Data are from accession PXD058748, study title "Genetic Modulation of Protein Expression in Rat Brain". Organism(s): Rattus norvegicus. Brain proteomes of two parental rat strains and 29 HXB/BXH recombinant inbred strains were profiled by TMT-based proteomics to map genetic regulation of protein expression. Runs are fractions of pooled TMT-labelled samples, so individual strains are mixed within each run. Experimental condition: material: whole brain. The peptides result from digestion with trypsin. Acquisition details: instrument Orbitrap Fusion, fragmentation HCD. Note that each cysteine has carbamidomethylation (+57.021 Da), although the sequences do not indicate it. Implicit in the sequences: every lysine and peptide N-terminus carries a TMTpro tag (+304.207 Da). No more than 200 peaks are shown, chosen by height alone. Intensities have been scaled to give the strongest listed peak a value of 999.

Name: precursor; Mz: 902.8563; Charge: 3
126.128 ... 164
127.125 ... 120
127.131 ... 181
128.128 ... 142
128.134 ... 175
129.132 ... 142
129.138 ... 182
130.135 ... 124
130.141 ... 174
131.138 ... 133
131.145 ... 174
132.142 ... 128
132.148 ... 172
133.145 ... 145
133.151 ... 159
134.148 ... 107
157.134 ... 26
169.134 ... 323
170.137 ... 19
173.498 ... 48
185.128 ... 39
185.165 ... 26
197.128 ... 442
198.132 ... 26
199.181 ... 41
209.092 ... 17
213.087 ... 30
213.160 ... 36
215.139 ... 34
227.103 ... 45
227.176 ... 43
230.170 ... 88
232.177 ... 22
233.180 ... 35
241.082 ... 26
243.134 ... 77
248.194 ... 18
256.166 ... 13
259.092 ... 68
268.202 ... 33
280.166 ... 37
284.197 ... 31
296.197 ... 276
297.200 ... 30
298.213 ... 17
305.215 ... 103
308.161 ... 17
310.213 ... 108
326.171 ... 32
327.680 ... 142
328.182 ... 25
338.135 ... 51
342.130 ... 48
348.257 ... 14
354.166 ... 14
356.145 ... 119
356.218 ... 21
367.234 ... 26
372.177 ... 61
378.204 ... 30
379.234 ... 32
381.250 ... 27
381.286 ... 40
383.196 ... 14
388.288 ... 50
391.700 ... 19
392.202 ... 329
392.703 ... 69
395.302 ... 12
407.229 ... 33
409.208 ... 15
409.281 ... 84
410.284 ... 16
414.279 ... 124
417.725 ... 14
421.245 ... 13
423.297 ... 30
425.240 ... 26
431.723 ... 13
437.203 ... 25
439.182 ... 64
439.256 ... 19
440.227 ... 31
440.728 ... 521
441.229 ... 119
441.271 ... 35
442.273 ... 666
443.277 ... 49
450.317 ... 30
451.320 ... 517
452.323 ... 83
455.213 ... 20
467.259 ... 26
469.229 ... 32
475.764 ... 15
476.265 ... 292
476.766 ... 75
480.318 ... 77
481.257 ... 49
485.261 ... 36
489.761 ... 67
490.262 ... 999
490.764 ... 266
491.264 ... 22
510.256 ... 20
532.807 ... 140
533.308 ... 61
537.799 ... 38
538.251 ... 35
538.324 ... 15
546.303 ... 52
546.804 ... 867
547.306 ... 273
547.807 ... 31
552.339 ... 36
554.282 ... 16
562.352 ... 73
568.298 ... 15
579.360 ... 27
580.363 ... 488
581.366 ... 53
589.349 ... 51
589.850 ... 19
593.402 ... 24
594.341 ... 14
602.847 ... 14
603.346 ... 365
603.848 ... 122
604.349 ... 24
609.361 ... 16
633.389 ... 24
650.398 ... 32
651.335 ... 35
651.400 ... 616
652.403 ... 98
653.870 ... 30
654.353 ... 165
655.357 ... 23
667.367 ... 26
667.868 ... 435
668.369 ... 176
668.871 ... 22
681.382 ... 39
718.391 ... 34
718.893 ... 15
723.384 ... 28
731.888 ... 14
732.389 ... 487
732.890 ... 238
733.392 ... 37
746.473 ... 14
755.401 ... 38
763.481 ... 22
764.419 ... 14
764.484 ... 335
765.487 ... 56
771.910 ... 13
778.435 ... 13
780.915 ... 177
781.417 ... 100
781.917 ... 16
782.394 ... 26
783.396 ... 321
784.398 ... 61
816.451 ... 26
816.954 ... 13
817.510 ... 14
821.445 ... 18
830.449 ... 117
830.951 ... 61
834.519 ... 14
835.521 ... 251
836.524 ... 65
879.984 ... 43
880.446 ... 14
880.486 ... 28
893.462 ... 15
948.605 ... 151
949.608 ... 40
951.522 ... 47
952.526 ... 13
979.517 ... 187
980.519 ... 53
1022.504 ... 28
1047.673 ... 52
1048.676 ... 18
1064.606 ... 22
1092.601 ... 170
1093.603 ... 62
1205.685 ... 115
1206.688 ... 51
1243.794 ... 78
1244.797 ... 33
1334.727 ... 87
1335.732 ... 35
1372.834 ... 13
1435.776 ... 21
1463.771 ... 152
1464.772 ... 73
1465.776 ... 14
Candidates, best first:
* HPDEPVLLEEPVVLALAEK (prob. 0.99)
Theoretical neutral mass: 2705.5501 Da
Error: -1.1 ppm
Intensity explained: 90%
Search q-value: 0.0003
Protein's organism: Rattus norvegicus
Order not shown by the fragments: P2-D3
Assigned peaks: 126.128 [reporter]; 127.125 [reporter]; 127.131 [reporter]; 128.128 [reporter]; 128.134 [reporter]; 129.132 [reporter]; 129.138 [reporter]; 130.135 [reporter]; 130.141 [reporter]; 131.138 [reporter]; 131.145 [reporter]; 132.142 [reporter]; 132.148 [reporter]; 133.145 [reporter]; 133.151 [reporter]; 134.148 [reporter]; 157.134 [internal LA-CO]; 169.134 [internal PV-CO]; 170.137 [internal PV-CO isotope]; 185.128 [internal LA]; 185.165 [internal VL-CO]; 197.128 [internal PV]; 198.132 [internal PV isotope]; 199.181 [internal LL-CO]; 209.092 [internal EP-H2O]; 213.087 [internal PD]; 213.160 [internal VL]; 215.139 [internal LE-CO]; 227.103 [internal EP]; 227.176 [internal LL]; 241.082 [internal EE-H2O]; 243.134 [internal LE]; 256.166 [internal ALA]; 259.092 [internal EE]; 284.197 [internal VLA]; 296.197 [internal PVV]; 297.200 [internal PVV isotope]; 298.213 [internal LAL]; 305.215 [cleaved tag]; 308.161 [internal EPV-H2O]; 310.213 [internal PVL]; 326.171 [internal EPV]; 327.680 [b3 2+]; 328.182 [b3 2+ isotope]; 338.135 [internal EEP-H2O]; 342.130 [internal PDE]; 354.166 [internal LEE-H2O]; 356.145 [internal EEP]; 356.218 [internal LLE]; 372.177 [internal LEE]; 383.196 [b4-H2O 2+]; 392.202 [b4 2+]; 392.703 [b4 2+ isotope]; 409.281 [internal PVVL]; 410.284 [internal PVVL isotope]; 414.279 [a1]; 423.297 [internal PVLL]; 425.240 [internal EPVV]; 431.723 [b5-H2O 2+]; 439.182 [internal PDEP]; 439.256 [internal EPVL]; 440.728 [b5 2+]; 441.229 [b5 2+ isotope]; 442.273 [b1]; 443.277 [b1 isotope]; 451.320 [y1]; 452.323 [y1 isotope]; 455.213 [internal EEPV]; 469.229 [internal LEEP]; 480.318 [internal PVVLA]; 481.257 [b6-H2O 2+]; 485.261 [internal LLEE]; 490.262 [b6 2+]; 490.764 [b6 2+ isotope]; 491.264 [b6 2+ 2nd isotope]; 537.799 [b7-H2O 2+]; 538.251 [internal PDEPV]; 546.804 [b7 2+]; 547.306 [b7 2+ isotope]; 547.807 [b7 2+ 2nd isotope]; 552.339 [internal PVLLE]; 562.352 [y2-H2O]; 580.363 [y2]; 581.366 [y2 isotope]; 593.402 [internal PVVLAL]; 594.341 [b8-H2O 2+]; 603.346 [b8 2+]; 603.848 [b8 2+ isotope]; 604.349 [b8 2+ 2nd isotope]; 633.389 [y3-H2O]; 651.335 [internal PDEPVL]; 651.400 [y3]; 652.403 [y3 isotope]; 654.353 [b3]; 655.357 [b3 isotope]; 667.868 [b9 2+]; 668.369 [b9 2+ isotope]; 668.871 [b9 2+ 2nd isotope]; 681.382 [internal PVLLEE]; 723.384 [b10-H2O 2+]; 732.389 [b10 2+]; 732.890 [b10 2+ isotope]; 733.392 [b10 2+ 2nd isotope]; 746.473 [y4-H2O]; 755.401 [a4]; 764.484 [y4]; 765.487 [y4 isotope]; 771.910 [b11-H2O 2+]; 780.915 [b11 2+]; 781.417 [b11 2+ isotope]; 781.917 [b11 2+ 2nd isotope]; 783.396 [b4]; 784.398 [b4 isotope]; 817.510 [y5-H2O]; 821.445 [b12-H2O 2+]; 830.449 [b12 2+]; 830.951 [b12 2+ isotope]; 835.521 [y5]; 836.524 [y5 isotope]; 879.984 [b13 2+]; 880.446 [b5]; 880.486 [b13 2+ isotope]; 948.605 [y6]; 949.608 [y6 isotope]; 951.522 [a6]; 952.526 [a6 isotope]; 979.517 [b6]; 980.519 [b6 isotope]; 1047.673 [y7]; 1048.676 [y7 isotope]; 1064.606 [a7]; 1092.601 [b7]; 1093.603 [b7 isotope]; 1205.685 [b8]; 1206.688 [b8 isotope]; 1243.794 [y9]; 1244.797 [y9 isotope]; 1334.727 [b9]; 1335.732 [b9 isotope]; 1372.834 [y10]; 1435.776 [a10]; 1463.771 [b10]; 1464.772 [b10 isotope]; 1465.776 [b10 2nd isotope]